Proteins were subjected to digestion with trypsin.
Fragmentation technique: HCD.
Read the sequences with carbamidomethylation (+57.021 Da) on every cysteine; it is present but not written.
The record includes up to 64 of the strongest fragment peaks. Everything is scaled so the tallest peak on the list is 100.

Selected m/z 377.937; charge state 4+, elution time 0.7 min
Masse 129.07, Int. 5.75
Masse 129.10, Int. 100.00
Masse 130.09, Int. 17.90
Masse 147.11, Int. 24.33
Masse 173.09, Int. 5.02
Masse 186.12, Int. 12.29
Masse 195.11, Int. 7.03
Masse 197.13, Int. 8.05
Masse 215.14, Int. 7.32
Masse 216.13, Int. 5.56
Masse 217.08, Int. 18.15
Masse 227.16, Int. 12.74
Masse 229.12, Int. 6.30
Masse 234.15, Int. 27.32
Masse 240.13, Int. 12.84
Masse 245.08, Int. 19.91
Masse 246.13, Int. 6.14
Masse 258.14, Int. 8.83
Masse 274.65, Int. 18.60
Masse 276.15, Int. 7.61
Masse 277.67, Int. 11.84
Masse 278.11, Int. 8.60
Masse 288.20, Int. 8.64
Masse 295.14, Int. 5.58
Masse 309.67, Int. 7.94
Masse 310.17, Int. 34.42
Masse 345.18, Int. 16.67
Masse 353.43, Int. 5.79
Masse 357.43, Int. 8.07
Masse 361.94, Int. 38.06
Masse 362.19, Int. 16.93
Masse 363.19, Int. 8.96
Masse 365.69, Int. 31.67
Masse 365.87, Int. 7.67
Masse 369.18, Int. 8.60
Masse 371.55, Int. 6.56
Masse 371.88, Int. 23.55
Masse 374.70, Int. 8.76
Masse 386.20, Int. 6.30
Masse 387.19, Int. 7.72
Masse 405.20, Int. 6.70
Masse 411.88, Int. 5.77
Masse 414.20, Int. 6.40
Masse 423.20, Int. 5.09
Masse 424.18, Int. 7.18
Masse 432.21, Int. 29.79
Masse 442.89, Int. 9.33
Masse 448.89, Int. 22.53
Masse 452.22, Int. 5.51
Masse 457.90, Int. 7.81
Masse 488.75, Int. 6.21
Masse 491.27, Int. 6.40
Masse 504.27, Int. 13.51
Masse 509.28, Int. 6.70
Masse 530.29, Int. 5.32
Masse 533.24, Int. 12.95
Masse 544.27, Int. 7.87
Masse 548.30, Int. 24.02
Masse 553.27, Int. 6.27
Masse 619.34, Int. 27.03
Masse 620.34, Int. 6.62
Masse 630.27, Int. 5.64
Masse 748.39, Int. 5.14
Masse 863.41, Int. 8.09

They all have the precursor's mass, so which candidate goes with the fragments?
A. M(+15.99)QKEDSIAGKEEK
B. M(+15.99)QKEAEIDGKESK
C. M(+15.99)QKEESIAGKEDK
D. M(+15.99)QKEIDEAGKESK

Choose D, M(+15.99)QKEIDEAGKESK.

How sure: 0.99
Annotated peaks: int(AG) at 129.07, y1-H2O at 129.10, y1-NH3 at 130.09, y1 at 147.11, y3-H2O 2+ at 173.09, int(GK) at 186.12, y2-H2O at 216.13, int(ES) at 217.08, int(ID) at 229.12, y2 at 234.15, int(KE-H2O) at 240.13, int(DE) at 245.08, int(KE) at 258.14, y5 2+ at 274.65, y6 2+ at 310.17, y3-H2O at 345.18, precursor-CH4SO 4+ at 361.94, precursor-CH4SO 4+ M+1 at 362.19, y3 at 363.19, y7-H2O 2+ at 365.69, y7 2+ at 374.70, int(QKE) at 386.20, y11 3+ at 411.88, y8-H2O 2+ at 423.20, y8 2+ at 432.21, y9 2+ at 488.75, y5-H2O at 530.29, b4 at 533.24, y10-H2O 2+ at 544.27, y5 at 548.30, y10 2+ at 553.27, y6 at 619.34, y7 at 748.39, y8 at 863.41